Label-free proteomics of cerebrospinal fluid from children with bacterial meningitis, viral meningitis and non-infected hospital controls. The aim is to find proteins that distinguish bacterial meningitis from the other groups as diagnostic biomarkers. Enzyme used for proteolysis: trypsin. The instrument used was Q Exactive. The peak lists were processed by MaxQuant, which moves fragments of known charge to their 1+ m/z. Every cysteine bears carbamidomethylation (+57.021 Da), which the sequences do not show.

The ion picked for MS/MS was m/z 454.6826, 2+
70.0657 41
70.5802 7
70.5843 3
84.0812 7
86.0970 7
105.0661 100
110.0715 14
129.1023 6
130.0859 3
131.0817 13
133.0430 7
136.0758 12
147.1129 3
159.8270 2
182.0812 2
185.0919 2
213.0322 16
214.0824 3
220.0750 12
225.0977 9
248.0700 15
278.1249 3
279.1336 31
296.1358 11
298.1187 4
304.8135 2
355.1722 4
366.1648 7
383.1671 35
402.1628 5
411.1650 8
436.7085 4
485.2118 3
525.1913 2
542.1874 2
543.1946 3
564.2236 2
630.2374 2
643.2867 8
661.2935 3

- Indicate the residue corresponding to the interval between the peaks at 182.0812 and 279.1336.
  Observed difference: 97.0524. Matching residue: proline (P). Residue mass: 97.0528.

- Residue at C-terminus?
  Y (tyrosine).

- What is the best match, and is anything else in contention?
  SCGTHSPY
Probability correct: 99%
Other possibilities: none found

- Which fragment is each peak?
  70.0657 -> imm. P, 383.1671 -> int. GTHS, 279.1336 -> y2, 248.0700 -> b2, 110.0715 -> imm. H, 220.0750 -> a2, 136.0758 -> imm. Y, 296.1358 -> int. GTH, 411.1650 -> y7^2, 643.2867 -> y6-H2O, 366.1648 -> y3, 133.0430 -> imm. C(cam), 402.1628 -> y7-H2O^2, 661.2935 -> y6, 543.1946 -> b5, 485.2118 -> y4-H2O, 278.1249 -> int. GTH-H2O, 182.0812 -> y1, 525.1913 -> b5-H2O

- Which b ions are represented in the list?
  b2 and b5.

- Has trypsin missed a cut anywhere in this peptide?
  None were missed.

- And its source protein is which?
  Autotaxin (ENPP2, Q13822), residues 194 to 201.